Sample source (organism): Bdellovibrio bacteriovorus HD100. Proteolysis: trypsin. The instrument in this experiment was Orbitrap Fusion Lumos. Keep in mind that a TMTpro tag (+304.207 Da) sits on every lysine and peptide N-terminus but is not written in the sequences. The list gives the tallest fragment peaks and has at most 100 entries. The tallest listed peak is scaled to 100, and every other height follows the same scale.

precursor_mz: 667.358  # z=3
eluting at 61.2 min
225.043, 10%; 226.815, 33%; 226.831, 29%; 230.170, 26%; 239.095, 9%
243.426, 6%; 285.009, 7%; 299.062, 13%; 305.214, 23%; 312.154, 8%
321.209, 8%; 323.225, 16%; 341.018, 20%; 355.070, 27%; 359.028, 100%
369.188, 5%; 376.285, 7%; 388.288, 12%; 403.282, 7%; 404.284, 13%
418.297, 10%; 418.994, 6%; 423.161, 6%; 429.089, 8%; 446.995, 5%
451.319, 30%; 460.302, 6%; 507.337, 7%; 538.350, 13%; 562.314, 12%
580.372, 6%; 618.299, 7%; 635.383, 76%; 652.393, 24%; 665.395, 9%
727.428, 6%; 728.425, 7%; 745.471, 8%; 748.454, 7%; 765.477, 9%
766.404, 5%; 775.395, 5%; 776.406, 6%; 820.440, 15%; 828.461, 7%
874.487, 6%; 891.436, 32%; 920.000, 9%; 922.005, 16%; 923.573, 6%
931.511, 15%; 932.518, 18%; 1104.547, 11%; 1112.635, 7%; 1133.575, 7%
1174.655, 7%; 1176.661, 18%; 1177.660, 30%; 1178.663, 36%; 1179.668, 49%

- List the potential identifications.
  EQVDDVNMLNSK
Confidence: very strong
Runners-up: none found

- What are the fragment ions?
  intact tag (305.214); y1 (451.319); y2 (538.350); b2 (562.314); y3 (652.393); y4-NH3 (748.454); y4 (765.477); y11-NH3 2+ (775.395); b4 (776.406); b5 (891.436); b7 (1104.547)

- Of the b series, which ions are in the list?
  b2, b4, b5 and b7.

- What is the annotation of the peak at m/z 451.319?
  The m/z 451.319 peak is y1, meaning the last residue (K), charge 1+.